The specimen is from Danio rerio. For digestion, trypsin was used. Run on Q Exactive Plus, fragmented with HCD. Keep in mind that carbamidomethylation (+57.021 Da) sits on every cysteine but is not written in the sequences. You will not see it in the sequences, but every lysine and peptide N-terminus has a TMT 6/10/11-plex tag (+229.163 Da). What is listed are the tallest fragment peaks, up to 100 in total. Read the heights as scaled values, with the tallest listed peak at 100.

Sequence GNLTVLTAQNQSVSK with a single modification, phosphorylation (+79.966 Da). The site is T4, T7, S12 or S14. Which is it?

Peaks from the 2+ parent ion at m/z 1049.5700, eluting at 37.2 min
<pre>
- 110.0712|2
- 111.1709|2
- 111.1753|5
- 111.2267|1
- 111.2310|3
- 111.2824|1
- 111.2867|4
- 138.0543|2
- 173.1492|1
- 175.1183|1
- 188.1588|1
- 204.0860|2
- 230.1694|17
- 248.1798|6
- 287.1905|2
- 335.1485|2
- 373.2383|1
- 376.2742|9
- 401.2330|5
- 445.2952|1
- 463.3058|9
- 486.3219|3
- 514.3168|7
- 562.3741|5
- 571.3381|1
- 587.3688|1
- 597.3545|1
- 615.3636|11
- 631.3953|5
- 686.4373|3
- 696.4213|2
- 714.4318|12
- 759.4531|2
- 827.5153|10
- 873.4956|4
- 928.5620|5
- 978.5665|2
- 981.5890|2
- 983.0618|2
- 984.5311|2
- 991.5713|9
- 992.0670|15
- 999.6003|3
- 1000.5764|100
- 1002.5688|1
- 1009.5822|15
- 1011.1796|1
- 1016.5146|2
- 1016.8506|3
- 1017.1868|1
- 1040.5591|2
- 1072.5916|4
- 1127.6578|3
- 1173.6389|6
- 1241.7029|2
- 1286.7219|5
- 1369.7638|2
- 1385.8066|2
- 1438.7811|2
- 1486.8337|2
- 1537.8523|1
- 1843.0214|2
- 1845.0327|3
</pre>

Looking at y2 at 463.3058 and y3 at 562.3741, the match is with S12, not with S14. S12, not T7, is consistent with b7 at 928.5620, b8 at 999.6003 and b9 at 1127.6578. Localization to S12 is in line with b4 at 615.3636, b5 at 714.4318 and b6 at 827.5153; localization to T4 is not. The site is S12: GNLTVLTAQNQS[Phospho]VSK.

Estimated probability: 0.99
Peak identities:
precursor-H3PO4²⁺ 1000.5764
cleaved tag 230.1694
b5 714.4318
b4 615.3636
b6 827.5153
y1 376.2742
y2 463.3058
b3 514.3168
y9-H3PO4 1173.6389
y10-H3PO4 1286.7219
y3 562.3741
b2 401.2330
b7 928.5620
y4-H3PO4 631.3953
y8-H3PO4 1072.5916
y6-H3PO4 873.4956
a3 486.3219
b8 999.6003
b9 1127.6578
a5 686.4373
y5-H3PO4 759.4531
b10 1241.7029
precursor-H2O²⁺ 1040.5591
y12-H3PO4 1486.8337
b12-H3PO4 1438.7811
b5-H2O 696.4213
b11 1369.7638
b1 287.1905
b8-H2O 981.5890
a4 587.3688
b13-H3PO4 1537.8523
b4-H2O 597.3545
y2-H2O 445.2952
a2 373.2383